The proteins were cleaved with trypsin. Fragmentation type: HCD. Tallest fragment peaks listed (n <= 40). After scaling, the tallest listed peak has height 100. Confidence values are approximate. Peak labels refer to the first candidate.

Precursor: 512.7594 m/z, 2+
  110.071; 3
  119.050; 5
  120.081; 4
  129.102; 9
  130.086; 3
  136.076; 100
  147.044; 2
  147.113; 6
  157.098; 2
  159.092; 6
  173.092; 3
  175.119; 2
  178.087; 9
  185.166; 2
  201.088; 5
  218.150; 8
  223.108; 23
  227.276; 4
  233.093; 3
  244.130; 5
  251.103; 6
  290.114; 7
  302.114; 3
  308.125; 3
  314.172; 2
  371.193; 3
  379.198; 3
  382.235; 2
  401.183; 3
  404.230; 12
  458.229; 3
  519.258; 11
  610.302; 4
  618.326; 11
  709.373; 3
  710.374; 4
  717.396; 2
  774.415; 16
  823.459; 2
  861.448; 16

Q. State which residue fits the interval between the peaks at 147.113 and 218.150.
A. They sit 71.037 apart, and that matches alanine (A) (residue mass 71.037).

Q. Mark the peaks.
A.
147.113 → y(1)
218.150 → y(2)
404.230 → y(3)
519.258 → y(4)
618.326 → y(5)
717.396 → y(6)
774.415 → y(7)
861.448 → y(8)
251.103 → b(2)
308.125 → b(3)
129.102 → y(1)-H2O
130.086 → y(1)-NH3
379.198 → y(7)-NH3^2+
233.093 → b(2)-H2O
290.114 → b(3)-H2O
223.108 → a(2)
157.098 → internal GV
244.130 → internal SGV
302.114 → internal DW
314.172 → internal VVD
371.193 → internal GVVD
401.183 → internal VDW
136.076 → immonium Y
159.092 → immonium W

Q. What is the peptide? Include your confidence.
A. YSGVVDWAK (prob. 0.99)